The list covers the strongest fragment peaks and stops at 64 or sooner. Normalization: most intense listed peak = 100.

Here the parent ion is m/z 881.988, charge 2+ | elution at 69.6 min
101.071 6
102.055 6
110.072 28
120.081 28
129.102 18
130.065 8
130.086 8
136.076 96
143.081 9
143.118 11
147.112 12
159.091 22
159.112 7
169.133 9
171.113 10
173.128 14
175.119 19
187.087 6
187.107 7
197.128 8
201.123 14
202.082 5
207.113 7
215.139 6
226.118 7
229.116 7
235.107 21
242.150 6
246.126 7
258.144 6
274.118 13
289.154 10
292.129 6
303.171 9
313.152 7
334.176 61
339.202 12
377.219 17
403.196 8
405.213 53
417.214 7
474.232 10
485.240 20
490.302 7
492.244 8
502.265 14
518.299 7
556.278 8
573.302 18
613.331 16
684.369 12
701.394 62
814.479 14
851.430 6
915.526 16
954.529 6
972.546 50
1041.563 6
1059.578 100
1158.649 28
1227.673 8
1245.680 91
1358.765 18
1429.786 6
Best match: GIYAISVSGTLPQSTLR
Certainty: 0.99
Other candidates: nothing close
Mods: none
Elemental formula: C78H131N21O25
Theoretical neutral mass: 1761.9625 Da
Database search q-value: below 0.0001
Protein: Transcription elongation factor SPT4 (spt4, Q9TVQ5)
Precursor neutral mass: 1761.961 Da
Residues the ladder does not order: G1-I2, P12-L16
Peak assignments: 175.119 [y_1], 701.394 [y_6], 814.479 [y_7], 915.526 [y_8], 972.546 [y_9], 1059.578 [y_10], 1158.649 [y_11], 1245.680 [y_12], 1358.765 [y_13], 171.113 [b_2], 334.176 [b_3], 405.213 [b_4], 518.299 [b_5], 684.369 [y_6-NH3], 954.529 [y_9-H2O], 1041.563 [y_10-H2O], 1227.673 [y_12-H2O], 143.118 [a_2], 377.219 [a_4], 490.302 [a_5], 159.112 [int SV-CO], 173.128 [int IS-CO], 187.107 [int SV], 197.128 [int TL-H2O], 201.123 [int IS], 207.113 [int YA-CO], 215.139 [int TL], 226.118 [int PQ], 235.107 [int YA], 313.152 [int PQS], 339.202 [int LPQ], 101.071 [imm. Q], 136.076 [imm. Y]

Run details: Organism of origin: Drosophila melanogaster. The peptides come from proteins digested with trypsin. Measured on Q Exactive (HCD).